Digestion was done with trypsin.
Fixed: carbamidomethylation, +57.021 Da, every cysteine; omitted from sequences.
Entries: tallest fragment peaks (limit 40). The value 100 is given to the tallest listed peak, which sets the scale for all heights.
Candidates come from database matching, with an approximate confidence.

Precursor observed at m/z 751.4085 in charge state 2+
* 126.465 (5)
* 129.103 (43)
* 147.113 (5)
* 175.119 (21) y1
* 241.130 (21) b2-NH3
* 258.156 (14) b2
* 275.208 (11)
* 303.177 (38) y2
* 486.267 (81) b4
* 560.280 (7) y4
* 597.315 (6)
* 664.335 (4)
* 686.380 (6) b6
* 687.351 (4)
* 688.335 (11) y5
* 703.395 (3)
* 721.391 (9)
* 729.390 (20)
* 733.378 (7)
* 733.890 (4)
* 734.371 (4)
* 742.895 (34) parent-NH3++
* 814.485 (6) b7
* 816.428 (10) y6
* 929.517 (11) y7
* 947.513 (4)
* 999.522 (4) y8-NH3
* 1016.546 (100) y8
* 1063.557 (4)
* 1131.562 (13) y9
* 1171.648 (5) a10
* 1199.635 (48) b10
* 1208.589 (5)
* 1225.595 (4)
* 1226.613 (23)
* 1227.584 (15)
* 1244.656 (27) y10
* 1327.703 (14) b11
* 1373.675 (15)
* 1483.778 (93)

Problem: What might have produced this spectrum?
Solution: TRIDSLKQQEQR - 99%

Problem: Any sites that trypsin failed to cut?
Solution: 2: after R2 and K7.

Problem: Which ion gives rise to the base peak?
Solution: m/z 1016.546 represents y8, namely the last 8 residues (SLKQQEQR), charge 1+.